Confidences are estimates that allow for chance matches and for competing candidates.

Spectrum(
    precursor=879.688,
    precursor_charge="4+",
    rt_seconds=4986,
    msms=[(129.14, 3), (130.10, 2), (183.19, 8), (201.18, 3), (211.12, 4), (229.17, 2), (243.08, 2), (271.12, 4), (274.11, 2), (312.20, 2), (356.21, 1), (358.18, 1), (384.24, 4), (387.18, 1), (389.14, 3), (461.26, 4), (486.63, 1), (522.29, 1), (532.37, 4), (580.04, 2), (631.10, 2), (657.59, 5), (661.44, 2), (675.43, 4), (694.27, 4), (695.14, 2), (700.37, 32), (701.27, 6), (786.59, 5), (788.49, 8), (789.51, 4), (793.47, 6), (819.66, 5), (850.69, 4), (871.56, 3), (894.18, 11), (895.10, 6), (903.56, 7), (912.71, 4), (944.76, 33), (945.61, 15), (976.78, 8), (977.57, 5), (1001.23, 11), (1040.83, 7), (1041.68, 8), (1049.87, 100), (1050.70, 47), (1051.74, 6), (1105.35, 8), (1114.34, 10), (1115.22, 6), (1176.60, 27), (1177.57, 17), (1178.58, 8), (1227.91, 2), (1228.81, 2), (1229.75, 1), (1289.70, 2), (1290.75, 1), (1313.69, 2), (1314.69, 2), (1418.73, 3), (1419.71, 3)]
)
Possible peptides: none found

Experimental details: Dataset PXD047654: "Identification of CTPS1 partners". Sample source (organism): Homo sapiens. Recorded for this sample: strain: HEK293T; material: cells; extract: GFP-Trap immunoprecipitate, on-bead tryptic digest. The digest was prepared with trypsin. Acquired on Orbitrap Fusion with HCD. Low-resolution MS/MS; allow 0.5 m/z on fragment masses.